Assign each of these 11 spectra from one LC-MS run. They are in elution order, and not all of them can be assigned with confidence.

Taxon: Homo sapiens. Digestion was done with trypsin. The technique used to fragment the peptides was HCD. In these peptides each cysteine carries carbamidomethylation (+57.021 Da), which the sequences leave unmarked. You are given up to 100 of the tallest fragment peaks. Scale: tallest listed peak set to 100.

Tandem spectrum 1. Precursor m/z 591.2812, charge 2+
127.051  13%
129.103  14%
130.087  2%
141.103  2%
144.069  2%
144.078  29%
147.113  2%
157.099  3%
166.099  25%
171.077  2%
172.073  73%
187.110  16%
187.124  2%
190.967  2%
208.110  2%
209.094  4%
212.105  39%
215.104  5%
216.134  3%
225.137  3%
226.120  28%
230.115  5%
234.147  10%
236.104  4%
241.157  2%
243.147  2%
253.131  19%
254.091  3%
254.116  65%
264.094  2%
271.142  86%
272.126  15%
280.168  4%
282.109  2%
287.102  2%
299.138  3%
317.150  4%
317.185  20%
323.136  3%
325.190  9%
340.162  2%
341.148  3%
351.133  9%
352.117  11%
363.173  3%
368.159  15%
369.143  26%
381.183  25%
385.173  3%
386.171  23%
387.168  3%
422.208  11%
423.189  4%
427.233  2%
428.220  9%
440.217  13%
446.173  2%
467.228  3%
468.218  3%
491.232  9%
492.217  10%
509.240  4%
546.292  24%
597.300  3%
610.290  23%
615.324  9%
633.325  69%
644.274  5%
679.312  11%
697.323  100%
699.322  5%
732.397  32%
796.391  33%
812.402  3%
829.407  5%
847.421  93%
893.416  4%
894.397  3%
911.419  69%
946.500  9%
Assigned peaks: {"y1+": 147.113, "y2+": 234.147, "y3+": 381.183, "y4+": 509.240, "y5+": 610.290, "y6+": 697.323, "y7+": 796.391, "y8+": 911.419, "b2+": 172.073, "b3+": 271.142, "b4+": 386.171, "y1-H2O+": 129.103, "y1-NH3+": 130.087, "y2-H2O+": 216.134, "y3-CH4SO+": 317.185, "y3-H2O+": 363.173, "y4-H2O+": 491.232, "y4-NH3+": 492.217, "y5-CH4SO+": 546.292, "y6-CH4SO+": 633.325, "y6-H2O+": 679.312, "y6-H2O++": 340.162, "y7-CH4SO+": 732.397, "y8-CH4SO+": 847.421, "y8-H2O+": 893.416, "y8-NH3+": 894.397, "b3-H2O+": 253.131, "b3-NH3+": 254.116, "b4-H2O+": 368.159, "b4-NH3+": 369.143, "b5-H2O+": 467.228, "b5-NH3+": 468.218, "a2+": 144.078, "a3+": 243.147, "int(GV)": 157.099, "int(VS)": 187.110, "int(TQ-H2O)": 212.105, "int(VD)": 215.104, "int(TQ)": 230.115, "int(GVD)": 272.126, "int(STQ-H2O)": 299.138, "int(STQ)": 317.150}
Proposed peptides:
1. NGVDVSTQM[Oxidation]SK (confidence 0.99)
Backbone bonds with an ion: 9 of 10 | Organism: Homo sapiens | Observed mass: 1180.548 Da | Residues the ladder does not order: N1-G2

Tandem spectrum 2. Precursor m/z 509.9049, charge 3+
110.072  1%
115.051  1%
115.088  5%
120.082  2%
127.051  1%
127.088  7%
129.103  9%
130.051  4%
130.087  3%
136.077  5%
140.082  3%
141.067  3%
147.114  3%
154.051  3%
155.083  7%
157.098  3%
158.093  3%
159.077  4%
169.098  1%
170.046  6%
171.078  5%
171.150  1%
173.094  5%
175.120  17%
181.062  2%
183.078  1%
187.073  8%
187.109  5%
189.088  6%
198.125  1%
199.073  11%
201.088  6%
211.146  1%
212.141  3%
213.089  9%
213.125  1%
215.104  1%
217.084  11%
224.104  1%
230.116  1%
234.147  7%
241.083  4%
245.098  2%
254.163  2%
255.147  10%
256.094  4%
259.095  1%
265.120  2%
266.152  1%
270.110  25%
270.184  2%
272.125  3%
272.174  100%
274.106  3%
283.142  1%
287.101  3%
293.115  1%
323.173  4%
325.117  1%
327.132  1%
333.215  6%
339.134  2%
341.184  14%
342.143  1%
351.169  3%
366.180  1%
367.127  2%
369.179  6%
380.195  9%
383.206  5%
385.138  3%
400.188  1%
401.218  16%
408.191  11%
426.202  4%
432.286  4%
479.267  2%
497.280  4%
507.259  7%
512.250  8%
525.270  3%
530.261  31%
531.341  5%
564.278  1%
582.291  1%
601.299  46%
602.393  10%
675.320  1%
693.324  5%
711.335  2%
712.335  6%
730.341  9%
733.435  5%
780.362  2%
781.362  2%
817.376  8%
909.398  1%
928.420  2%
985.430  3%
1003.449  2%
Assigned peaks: {"y1+": 175.120, "y2+": 272.174, "y3+": 401.218, "y4+": 530.261, "y5+": 601.299, "y6+": 730.341, "y7+": 817.376, "b2+": 155.083, "b3+": 270.110, "b4+": 369.179, "b5+": 426.202, "b6+": 525.270, "b7+": 582.291, "b8+": 711.335, "y1-NH3+": 158.093, "y2-H2O+": 254.163, "y2-NH3+": 255.147, "y3-H2O+": 383.206, "y4-H2O+": 512.250, "y6-H2O+": 712.335, "y7-H2O++": 400.188, "y9-H2O+": 985.430, "b4-H2O+": 351.169, "b5-H2O+": 408.191, "b6-H2O+": 507.259, "b7-H2O+": 564.278, "b8-H2O+": 693.324, "b9-H2O+": 780.362, "b10-H2O+": 909.398, "a2+": 127.088, "a4+": 341.184, "int(VG-CO)": 129.103, "int(VG)": 157.098, "int(GE-CO)": 159.077, "int(Q[Deamidated]A-CO)": 173.094, "int(GE)": 187.073, "int(DV-CO)": 187.109, "int(ES-CO)": 189.088, "int(ES-H2O)": 199.073, "int(Q[Deamidated]A)": 201.088, "int(PD)": 213.089, "int(DV)": 215.104, "int(ES)": 217.084, "int(EE-H2O)": 241.083, "int(GES-H2O)": 256.094, "int(EE)": 259.095, "int(DVG)": 272.125, "int(GES)": 274.106}
Proposed peptides:
1. GPDVGVGESQ[Deamidated]AEEPR (confidence 0.99)
Backbone bonds with an ion: 13 of 14 | Organism: Homo sapiens | Observed mass: 1526.693 Da | Residues the ladder does not order: G1-P2

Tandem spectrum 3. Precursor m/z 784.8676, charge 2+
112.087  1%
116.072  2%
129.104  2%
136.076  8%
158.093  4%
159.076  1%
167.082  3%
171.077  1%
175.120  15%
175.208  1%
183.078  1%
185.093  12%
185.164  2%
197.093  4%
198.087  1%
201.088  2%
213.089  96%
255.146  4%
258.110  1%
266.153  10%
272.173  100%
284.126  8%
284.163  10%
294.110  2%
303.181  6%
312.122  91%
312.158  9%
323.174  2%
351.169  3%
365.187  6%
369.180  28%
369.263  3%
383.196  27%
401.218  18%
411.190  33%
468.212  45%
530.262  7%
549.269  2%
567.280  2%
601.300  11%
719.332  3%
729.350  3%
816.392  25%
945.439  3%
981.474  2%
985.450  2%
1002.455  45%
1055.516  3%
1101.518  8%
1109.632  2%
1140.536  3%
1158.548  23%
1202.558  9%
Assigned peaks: {"y1+": 175.120, "y2+": 272.173, "y3+": 401.218, "y4+": 530.262, "y5+": 601.300, "y6+": 729.350, "y7+": 816.392, "y8+": 945.439, "y9+": 1002.455, "y10+": 1101.518, "y11+": 1158.548, "b2+": 197.093, "b3+": 312.122, "b4+": 411.190, "b5+": 468.212, "b6+": 567.280, "y1-NH3+": 158.093, "y2-NH3+": 255.146, "y11-H2O+": 1140.536, "b3-H2O+": 294.110, "b6-H2O+": 549.269, "a3+": 284.126, "a4+": 383.196, "int(AE-H2O)": 183.078, "int(PD-CO)": 185.093, "int(AE)": 201.088, "int(PD)": 213.089, "int(PDV)": 312.158, "int(PDVG)": 369.180, "R-NH3 immonium": 112.087}
Proposed peptides:
1. [Acetyl]-GPDVGVGESQAEEPR (confidence 0.99)
Backbone bonds with an ion: 13 of 14 | Organism: Homo sapiens | Observed mass: 1567.721 Da | Residues the ladder does not order: G1-P2

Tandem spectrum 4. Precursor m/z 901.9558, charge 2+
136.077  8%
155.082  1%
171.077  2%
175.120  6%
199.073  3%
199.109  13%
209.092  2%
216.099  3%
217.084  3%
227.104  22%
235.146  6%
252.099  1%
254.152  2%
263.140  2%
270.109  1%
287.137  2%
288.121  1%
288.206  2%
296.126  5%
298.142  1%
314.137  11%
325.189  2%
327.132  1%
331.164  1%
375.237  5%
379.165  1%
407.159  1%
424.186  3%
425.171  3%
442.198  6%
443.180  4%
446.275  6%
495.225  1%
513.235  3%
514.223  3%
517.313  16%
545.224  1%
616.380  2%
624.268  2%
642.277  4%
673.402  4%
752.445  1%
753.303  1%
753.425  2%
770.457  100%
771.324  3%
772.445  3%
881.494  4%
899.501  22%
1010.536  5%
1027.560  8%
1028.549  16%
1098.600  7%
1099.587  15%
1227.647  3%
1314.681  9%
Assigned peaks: {"y1+": 175.120, "y2+": 288.206, "y3+": 375.237, "y4+": 446.275, "y5+": 517.313, "y6+": 616.380, "y7+": 673.402, "y8+": 770.457, "y9+": 899.501, "y10+": 1027.560, "y11+": 1098.600, "y12+": 1227.647, "y13+": 1314.681, "b2+": 263.140, "y8-H2O+": 752.445, "y8-NH3+": 753.425, "y9-H2O+": 881.494, "y10-NH3+": 1010.536, "a2+": 235.146, "int(PG)": 155.082, "int(ES-H2O)": 199.073, "int(PE-CO)": 199.109, "int(PE-H2O)": 209.092, "int(ES)": 217.084, "int(PE)": 227.104, "int(PGV)": 254.152, "int(SQ[Deamidated]A-H2O)": 270.109, "int(SQ[Deamidated]A)": 288.121, "int(PES-H2O)": 296.126, "int(PES)": 314.137, "int(PGVA)": 325.189, "int(PESQ[Deamidated])": 443.180, "int(PESQ[Deamidated]AQ)": 642.277, "Y immonium": 136.077}
Proposed peptides:
1. VYPESQ[Deamidated]AQEPGVAASLR (confidence 0.60)
2. VYPESQAQ[Deamidated]EPGVAASLR (confidence 0.35)
Organism: Homo sapiens | Observed mass: 1801.897 Da

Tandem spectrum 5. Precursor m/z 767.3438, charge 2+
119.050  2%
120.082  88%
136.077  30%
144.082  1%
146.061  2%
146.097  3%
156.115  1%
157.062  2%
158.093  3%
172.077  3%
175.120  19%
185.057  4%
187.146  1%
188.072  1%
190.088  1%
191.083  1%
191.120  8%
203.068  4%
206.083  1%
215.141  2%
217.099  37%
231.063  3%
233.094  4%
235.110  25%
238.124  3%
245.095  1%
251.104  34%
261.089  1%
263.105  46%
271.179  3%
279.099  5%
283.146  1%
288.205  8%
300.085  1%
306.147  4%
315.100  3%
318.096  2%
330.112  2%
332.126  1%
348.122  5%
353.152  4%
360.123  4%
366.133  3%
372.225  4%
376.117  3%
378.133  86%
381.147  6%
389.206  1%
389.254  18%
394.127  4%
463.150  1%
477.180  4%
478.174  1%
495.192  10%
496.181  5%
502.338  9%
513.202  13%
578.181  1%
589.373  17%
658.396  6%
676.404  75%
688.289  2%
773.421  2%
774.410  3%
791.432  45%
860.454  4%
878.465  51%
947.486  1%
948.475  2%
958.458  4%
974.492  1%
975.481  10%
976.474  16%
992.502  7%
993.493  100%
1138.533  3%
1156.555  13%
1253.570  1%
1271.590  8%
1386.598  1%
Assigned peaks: {"y1+": 175.120, "y2+": 288.205, "y3+": 389.254, "y4+": 502.338, "y5+": 589.373, "y6+": 676.404, "y7+": 791.432, "y8+": 878.465, "y9+": 993.493, "y10+": 1156.555, "y11+": 1271.590, "b2+": 263.105, "b3+": 378.133, "y1-NH3+": 158.093, "y2-NH3+": 271.179, "y3-NH3+": 372.225, "y6-H2O+": 658.396, "y7-H2O+": 773.421, "y7-NH3+": 774.410, "y8-H2O+": 860.454, "y9-H2O+": 975.481, "y9-NH3+": 976.474, "y11-H2O+": 1253.570, "b2-H2O+": 245.095, "b3-H2O+": 360.123, "a2+": 235.110, "int(N[Deamidated]S-H2O)": 185.057, "int(LT-CO)": 187.146, "int(N[Deamidated]S)": 203.068, "int(LT)": 215.141, "int(DD)": 231.063, "int(DY-CO)": 251.104, "int(DY)": 279.099, "int(N[Deamidated]SD-H2O)": 300.085, "int(N[Deamidated]SD)": 318.096, "int(YN[Deamidated]S-H2O)": 348.122, "int(YN[Deamidated]S)": 366.133, "int(SSLT)": 389.206, "int(DDY)": 394.127, "F immonium": 120.082, "Y immonium": 136.077}
Proposed peptides:
1. FDDYN[Deamidated]SDSSLTLR (confidence 0.99)
Backbone bonds with an ion: 11 of 12 | Organism: Homo sapiens | Observed mass: 1532.673 Da | Residues the ladder does not order: F1-D2

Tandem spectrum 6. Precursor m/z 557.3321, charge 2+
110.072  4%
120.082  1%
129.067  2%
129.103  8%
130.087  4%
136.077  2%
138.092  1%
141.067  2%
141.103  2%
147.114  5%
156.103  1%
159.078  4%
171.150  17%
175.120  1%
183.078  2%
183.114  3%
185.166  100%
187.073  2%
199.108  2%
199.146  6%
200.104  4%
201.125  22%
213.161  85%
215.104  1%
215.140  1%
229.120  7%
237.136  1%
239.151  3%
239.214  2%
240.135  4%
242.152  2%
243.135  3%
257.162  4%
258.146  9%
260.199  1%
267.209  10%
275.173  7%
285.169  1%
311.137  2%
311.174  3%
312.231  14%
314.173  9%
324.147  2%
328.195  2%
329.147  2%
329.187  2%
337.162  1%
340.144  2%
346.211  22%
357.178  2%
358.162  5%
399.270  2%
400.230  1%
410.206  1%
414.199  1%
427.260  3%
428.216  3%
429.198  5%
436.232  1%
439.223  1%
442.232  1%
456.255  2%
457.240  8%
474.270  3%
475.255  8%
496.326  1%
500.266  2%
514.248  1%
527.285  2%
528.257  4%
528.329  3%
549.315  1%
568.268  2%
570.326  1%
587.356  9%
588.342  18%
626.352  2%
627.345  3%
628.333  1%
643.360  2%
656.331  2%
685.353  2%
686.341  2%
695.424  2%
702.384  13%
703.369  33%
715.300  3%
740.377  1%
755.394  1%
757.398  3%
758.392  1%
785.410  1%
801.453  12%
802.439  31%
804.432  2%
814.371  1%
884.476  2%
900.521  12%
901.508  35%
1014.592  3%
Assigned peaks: {"y1+": 147.114, "y2+": 275.173, "y3+": 346.211, "y4+": 475.255, "y5+": 588.342, "y6+": 703.369, "y7+": 802.439, "y8+": 901.508, "y9+": 1014.592, "b2+": 213.161, "b3+": 312.231, "y1-H2O+": 129.103, "y1-NH3+": 130.087, "y2-H2O+": 257.162, "y2-NH3+": 258.146, "y3-NH3+": 329.187, "y6-H2O+": 685.353, "y6-NH3+": 686.341, "y7-NH3+": 785.410, "y8-NH3+": 884.476, "a2+": 185.166, "int(VV-CO)": 171.150, "int(VV)": 199.146, "int(AQ)": 200.104, "int(DI-CO)": 201.125, "int(VD)": 215.104, "int(IQ[Deamidated]-CO)": 215.140, "int(DI)": 229.120, "int(IQ[Deamidated])": 243.135, "int(VVD)": 314.173, "int(Q[Deamidated]AQ)": 329.147, "int(DIQ[Deamidated])": 358.162, "int(LVVD)": 427.260, "int(IQ[Deamidated]AQ)": 442.232}
Proposed peptides:
1. VLVVDIQ[Deamidated]AQK (confidence 0.99)
Backbone bonds with an ion: 9 of 9 | Organism: Homo sapiens | Observed mass: 1112.650 Da | Residues the ladder does not order: none

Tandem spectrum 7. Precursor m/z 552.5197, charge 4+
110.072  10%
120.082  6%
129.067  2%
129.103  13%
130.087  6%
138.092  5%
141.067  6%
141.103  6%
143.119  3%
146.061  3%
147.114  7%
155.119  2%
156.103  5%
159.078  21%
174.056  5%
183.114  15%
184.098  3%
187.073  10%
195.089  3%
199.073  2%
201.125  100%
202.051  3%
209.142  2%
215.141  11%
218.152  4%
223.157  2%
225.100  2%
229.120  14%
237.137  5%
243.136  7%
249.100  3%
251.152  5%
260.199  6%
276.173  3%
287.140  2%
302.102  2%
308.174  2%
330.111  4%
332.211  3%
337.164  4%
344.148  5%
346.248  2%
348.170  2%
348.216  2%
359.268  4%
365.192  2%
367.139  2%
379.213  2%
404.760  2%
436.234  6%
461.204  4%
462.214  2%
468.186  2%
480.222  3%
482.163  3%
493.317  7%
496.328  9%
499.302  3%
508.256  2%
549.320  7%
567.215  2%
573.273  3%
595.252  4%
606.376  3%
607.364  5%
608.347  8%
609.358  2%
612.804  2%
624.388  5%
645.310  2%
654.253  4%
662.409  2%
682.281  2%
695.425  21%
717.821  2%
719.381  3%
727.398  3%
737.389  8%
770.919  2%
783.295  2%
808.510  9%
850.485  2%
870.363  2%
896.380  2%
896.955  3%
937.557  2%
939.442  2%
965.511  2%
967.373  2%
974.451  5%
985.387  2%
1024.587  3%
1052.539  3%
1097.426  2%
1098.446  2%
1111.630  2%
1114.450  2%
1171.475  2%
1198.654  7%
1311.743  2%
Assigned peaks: {"y1+": 147.114, "y2+": 260.199, "y3+": 359.268, "y4+": 496.328, "y5+": 624.388, "y6+": 695.425, "y6++": 348.216, "y7+": 808.510, "y7++": 404.760, "y8+": 937.557, "y9+": 1024.587, "y10+": 1111.630, "y11+": 1198.654, "y12+": 1311.743, "y17++": 896.955, "b2+": 229.120, "b3+": 344.148, "b19++": 974.451, "y1-H2O+": 129.103, "y1-NH3+": 130.087, "y5-NH3+": 607.364, "a2+": 201.125, "int(DA-CO)": 159.078, "int(DA)": 187.073, "int(GH)": 195.089, "int(HV-CO)": 209.142, "int(EL-CO)": 215.141, "int(HL-CO)": 223.157, "int(HV)": 237.137, "int(EL)": 243.136, "int(HL)": 251.152, "int(DAD)": 302.102, "int(GHL)": 308.174, "int(AQH)": 337.164, "int(GN[Deamidated]GH)": 367.139, "int(AQHV)": 436.234, "H immonium": 110.072}
Proposed peptides:
1. DLDADGN[Deamidated]GHLSSSELAQHVLK (confidence 0.90)
Backbone bonds with an ion: 15 of 20 | Organism: Homo sapiens | Observed mass: 2206.050 Da | Residues the ladder does not order: D1-L2, D5-H9

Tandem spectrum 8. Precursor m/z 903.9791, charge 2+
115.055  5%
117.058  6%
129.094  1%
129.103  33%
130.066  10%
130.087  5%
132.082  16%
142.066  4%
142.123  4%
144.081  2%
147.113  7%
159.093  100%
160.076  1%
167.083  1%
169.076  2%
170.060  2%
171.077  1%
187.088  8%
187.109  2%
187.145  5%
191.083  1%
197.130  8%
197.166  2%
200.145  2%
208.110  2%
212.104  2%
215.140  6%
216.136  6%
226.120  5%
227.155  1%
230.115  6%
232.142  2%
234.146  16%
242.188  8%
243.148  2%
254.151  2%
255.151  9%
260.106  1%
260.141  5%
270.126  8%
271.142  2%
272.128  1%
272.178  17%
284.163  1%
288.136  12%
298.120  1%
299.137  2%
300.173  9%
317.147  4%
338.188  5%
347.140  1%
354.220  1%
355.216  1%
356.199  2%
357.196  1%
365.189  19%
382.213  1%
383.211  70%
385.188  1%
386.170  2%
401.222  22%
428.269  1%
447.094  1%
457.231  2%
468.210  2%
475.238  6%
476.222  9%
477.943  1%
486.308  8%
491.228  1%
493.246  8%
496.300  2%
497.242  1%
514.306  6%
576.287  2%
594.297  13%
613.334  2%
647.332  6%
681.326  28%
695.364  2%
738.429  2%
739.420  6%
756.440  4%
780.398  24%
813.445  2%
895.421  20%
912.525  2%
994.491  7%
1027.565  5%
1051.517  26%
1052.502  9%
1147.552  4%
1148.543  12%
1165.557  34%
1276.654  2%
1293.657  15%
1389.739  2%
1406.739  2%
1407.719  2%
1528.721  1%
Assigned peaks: {"y1+": 147.113, "y2+": 234.146, "y3+": 365.189, "y4+": 493.246, "y5+": 594.297, "y6+": 681.326, "y7+": 780.398, "y8+": 895.421, "y9+": 994.491, "y10+": 1051.517, "y11+": 1165.557, "y12+": 1293.657, "y12++": 647.332, "y13+": 1406.739, "b2+": 215.140, "b3+": 401.222, "b4+": 514.306, "b6+": 756.440, "b8+": 912.525, "b9+": 1027.565, "y1-H2O+": 129.103, "y1-NH3+": 130.087, "y2-H2O+": 216.136, "y4-H2O+": 475.238, "y4-NH3+": 476.222, "y5-H2O+": 576.287, "y11-H2O+": 1147.552, "y11-NH3+": 1148.543, "y13-NH3++": 695.364, "b2-H2O+": 197.130, "b3-H2O+": 383.211, "b4-H2O+": 496.300, "b6-H2O+": 738.429, "b6-NH3+": 739.420, "a2+": 187.145, "a4+": 486.308, "int(VS)": 187.109, "int(TQ-H2O)": 212.104, "int(TQ)": 230.115, "int(LK)": 242.188, "int(KN)": 243.148, "int(QM)": 260.106, "int(TW-CO)": 260.141, "int(TW-H2O)": 270.126, "int(NGV)": 271.142, "int(GVD)": 272.128, "int(WL-CO)": 272.178, "int(TW)": 288.136, "int(STQ-H2O)": 299.137, "int(WL)": 300.173, "int(STQ)": 317.147, "int(QMS)": 347.140, "int(NGVD)": 386.170, "int(WLK)": 428.269, "W immonium": 159.093}
Proposed peptides:
1. ITWLKNGVDVSTQMSK (confidence 0.99)
Backbone bonds with an ion: 14 of 15 | Organism: Homo sapiens | Observed mass: 1805.944 Da | Residues the ladder does not order: I1-T2

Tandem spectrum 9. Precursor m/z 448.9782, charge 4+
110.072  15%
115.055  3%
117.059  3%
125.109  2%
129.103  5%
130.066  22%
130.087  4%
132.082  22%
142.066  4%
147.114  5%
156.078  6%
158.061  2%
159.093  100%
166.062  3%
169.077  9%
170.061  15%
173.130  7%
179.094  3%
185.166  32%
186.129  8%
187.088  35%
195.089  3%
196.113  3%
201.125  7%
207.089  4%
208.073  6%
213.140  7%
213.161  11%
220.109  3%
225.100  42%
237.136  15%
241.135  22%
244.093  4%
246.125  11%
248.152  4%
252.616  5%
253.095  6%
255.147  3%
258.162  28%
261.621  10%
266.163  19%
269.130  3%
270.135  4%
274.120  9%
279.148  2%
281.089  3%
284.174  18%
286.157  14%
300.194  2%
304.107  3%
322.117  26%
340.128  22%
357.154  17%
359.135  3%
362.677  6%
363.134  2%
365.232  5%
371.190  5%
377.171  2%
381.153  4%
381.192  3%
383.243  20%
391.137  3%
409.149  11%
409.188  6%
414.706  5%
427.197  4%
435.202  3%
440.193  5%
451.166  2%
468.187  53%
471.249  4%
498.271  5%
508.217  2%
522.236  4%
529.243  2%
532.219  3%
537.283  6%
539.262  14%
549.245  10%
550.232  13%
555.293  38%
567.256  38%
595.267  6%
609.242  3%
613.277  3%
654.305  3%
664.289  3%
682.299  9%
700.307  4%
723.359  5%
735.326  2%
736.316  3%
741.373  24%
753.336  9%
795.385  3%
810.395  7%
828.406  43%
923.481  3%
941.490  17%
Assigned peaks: {"y1+": 147.114, "y2+": 284.174, "y3+": 383.243, "y4+": 498.271, "y5+": 555.293, "y6+": 741.373, "y6++": 371.190, "y7+": 828.406, "y7++": 414.706, "y8+": 941.490, "y8++": 471.249, "b2+": 225.100, "b3+": 340.128, "b4+": 468.187, "b5+": 567.256, "b6+": 753.336, "b6++": 377.171, "y1-H2O+": 129.103, "y1-NH3+": 130.087, "y2-H2O+": 266.163, "y3-H2O+": 365.232, "y5-H2O+": 537.283, "y6-H2O+": 723.359, "y6-NH3++": 362.677, "y7-H2O+": 810.395, "y8-H2O+": 923.481, "b2-H2O+": 207.089, "b3-H2O+": 322.117, "b5-H2O+": 549.245, "b5-NH3+": 550.232, "b6-H2O+": 735.326, "b6-NH3+": 736.316, "a4+": 440.193, "a5+": 539.262, "int(LS-CO)": 173.130, "int(VL-CO)": 185.166, "int(LS)": 201.125, "int(VL)": 213.161, "int(VH)": 237.136, "int(DQ)": 244.093, "int(SW-CO)": 246.125, "int(HD)": 253.095, "int(VW-CO)": 258.162, "int(SW)": 274.120, "int(VW)": 286.157, "int(VLS)": 300.194, "int(WGD)": 359.135, "int(HDQ)": 381.153, "int(GDVH)": 409.188, "int(DQVW)": 529.243, "H immonium": 110.072, "W immonium": 159.093}
Proposed peptides:
1. SHDQVWVLSWGDVHK (confidence 0.99)
Backbone bonds with an ion: 13 of 14 | Organism: Homo sapiens | Observed mass: 1791.884 Da | Residues the ladder does not order: S1-H2

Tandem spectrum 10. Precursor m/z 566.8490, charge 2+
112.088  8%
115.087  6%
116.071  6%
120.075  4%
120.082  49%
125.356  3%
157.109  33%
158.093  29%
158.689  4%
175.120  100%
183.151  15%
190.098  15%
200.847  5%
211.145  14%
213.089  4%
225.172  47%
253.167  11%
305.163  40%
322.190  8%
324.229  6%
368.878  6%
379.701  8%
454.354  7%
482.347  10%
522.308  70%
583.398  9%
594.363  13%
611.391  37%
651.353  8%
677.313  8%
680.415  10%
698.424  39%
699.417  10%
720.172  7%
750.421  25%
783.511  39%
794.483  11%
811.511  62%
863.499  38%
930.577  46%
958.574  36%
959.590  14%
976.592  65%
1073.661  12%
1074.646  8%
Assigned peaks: {"y1+": 175.120, "y2+": 322.190, "y4+": 522.308, "y5+": 651.353, "y6+": 750.421, "y7+": 863.499, "y8+": 976.592, "b4+": 482.347, "b5+": 611.391, "b6+": 698.424, "b7+": 811.511, "b8+": 958.574, "y1-H2O+": 157.109, "y1-NH3+": 158.093, "y2-NH3+": 305.163, "b2-NH3+": 253.167, "b5-NH3+": 594.363, "b6-H2O+": 680.415, "b7-NH3+": 794.483, "a4+": 454.354, "a5+": 583.398, "a7+": 783.511, "R-NH3 immonium": 112.088, "F immonium": 120.082}
Proposed peptides:
1. RLLVESLFR (confidence 0.99)
Backbone bonds with an ion: 8 of 8 | Organism: Homo sapiens | Observed mass: 1131.683 Da | Residues the ladder does not order: none

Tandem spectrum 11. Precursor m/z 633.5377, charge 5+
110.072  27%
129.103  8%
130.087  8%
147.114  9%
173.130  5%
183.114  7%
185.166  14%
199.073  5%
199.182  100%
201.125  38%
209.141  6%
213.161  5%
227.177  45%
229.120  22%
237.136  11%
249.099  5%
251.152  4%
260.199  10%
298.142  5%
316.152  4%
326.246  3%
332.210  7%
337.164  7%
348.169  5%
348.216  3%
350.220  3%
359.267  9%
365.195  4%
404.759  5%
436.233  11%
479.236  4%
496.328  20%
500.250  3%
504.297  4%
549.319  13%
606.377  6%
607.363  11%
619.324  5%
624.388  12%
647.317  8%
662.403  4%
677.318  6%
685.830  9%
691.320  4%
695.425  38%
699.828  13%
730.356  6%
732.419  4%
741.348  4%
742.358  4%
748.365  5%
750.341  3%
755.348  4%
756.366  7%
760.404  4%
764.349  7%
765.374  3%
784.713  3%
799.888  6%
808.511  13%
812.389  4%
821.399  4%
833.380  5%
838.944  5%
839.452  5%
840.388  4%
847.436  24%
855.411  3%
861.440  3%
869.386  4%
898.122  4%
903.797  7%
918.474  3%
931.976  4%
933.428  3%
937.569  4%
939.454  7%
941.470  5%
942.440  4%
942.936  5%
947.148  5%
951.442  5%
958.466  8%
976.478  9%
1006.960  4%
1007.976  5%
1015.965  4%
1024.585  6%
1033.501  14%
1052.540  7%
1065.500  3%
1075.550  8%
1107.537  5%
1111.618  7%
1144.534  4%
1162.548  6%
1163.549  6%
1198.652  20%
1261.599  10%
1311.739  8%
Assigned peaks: {"y1+": 147.114, "y2+": 260.199, "y3+": 359.267, "y4+": 496.328, "y5+": 624.388, "y6+": 695.425, "y6++": 348.216, "y7+": 808.511, "y7++": 404.759, "y9+": 1024.585, "y10+": 1111.618, "y11+": 1198.652, "y12+": 1311.739, "y16++": 838.944, "y18++": 931.976, "y25+++": 903.797, "b2+": 227.177, "b3+": 326.246, "b24+++": 847.436, "y1-H2O+": 129.103, "y1-NH3+": 130.087, "y5-NH3+": 607.363, "a2+": 199.182, "int(SL-CO)": 173.130, "int(SL-H2O)": 183.114, "int(LV-CO)": 185.166, "int(SL)": 201.125, "int(HV-CO)": 209.141, "int(LV)": 213.161, "int(VE)": 229.120, "int(HV)": 237.136, "int(HL)": 251.152, "int(VES-H2O)": 298.142, "int(VES)": 316.152, "int(AQH)": 337.164, "int(HVL)": 350.220, "int(QHV)": 365.195, "int(AQHV)": 436.233, "int(RDLD)": 500.250, "int(SLFR)": 504.297, "H immonium": 110.072, "y16++ isotope": 839.452}
Proposed peptides:
1. LLVESLFRDLDADGNGHLSSSELAQHVLK (confidence 0.99)
Backbone bonds with an ion: 16 of 28 | Organism: Homo sapiens | Observed mass: 3162.652 Da | Residues the ladder does not order: S5-D11, A12-D13, G14-H17, S21-E22